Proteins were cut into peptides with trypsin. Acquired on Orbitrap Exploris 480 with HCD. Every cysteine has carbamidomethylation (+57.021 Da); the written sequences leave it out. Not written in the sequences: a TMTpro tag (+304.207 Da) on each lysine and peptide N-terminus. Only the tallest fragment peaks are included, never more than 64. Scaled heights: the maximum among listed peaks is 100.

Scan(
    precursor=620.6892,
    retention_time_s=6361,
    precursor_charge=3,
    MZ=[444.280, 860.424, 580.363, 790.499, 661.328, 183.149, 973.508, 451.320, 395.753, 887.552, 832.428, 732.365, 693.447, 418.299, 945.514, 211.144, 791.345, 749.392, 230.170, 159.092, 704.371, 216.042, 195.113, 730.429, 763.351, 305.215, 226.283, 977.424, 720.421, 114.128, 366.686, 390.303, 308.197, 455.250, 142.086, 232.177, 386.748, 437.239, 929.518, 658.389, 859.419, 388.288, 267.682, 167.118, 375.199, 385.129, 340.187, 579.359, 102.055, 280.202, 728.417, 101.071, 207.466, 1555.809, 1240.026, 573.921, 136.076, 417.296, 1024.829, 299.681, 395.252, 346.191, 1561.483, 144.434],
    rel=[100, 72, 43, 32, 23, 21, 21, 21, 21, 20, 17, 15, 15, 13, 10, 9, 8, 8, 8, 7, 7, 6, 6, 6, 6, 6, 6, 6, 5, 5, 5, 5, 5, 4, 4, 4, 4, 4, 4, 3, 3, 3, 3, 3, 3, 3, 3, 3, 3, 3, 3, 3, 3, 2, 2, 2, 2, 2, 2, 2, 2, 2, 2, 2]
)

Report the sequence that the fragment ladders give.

Precursor m/z 620.6892 at 3+ works out to 1859.046 Da neutral mass.

The y-ion series, read from the C-terminus, with a start of 19.018 (water plus a proton):
y1 451.320: +432.302 = K(+304.21)
y2 580.363: +129.043 = E
y3 693.447: +113.084 = L/I
y4 790.499: +97.052 = P
y5 887.552: +97.053 = P
Gap between the last y ion and the whole peptide (MH+): 972.50 = an open gap

With a proton (1.007) as the starting point, the b ladder from the N-terminus reads:
b1 418.299: +417.292 = L/I with the terminal +304.21
b2 661.328: +243.029 = Y(+79.97)
b3 732.365: +71.037 = A
b4 860.424: +128.059 = Q
b5 973.508: +113.084 = L/I

Record: peptide LY[Phospho]AQIPPIEK, matched; mass 1859.045 Da, calculated. The mass differences alone cannot distinguish L from I.

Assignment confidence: confident, 99%
Annotation:
101.07: Imm-Q
102.06: Imm-E
136.08: Imm-Y
167.12: int(PP-CO)
183.15: int(IP-CO)
195.11: int(PP)
211.14: int(IP)
216.04: Imm-Y(ph)
305.22: tag ion
308.20: int(IPP)
340.19: int(PIE)
386.75: y_4-H2O 2+
390.30: a_1
395.75: y_4 2+
418.30: b_1
437.24: int(PPIE)
444.28: y_5 2+
451.32: y_1
580.36: y_2
661.33: b_2
693.45: y_3
704.37: a_3
732.37: b_3
790.50: y_4
832.43: a_4
860.42: b_4
887.55: y_5
945.51: a_5
973.51: b_5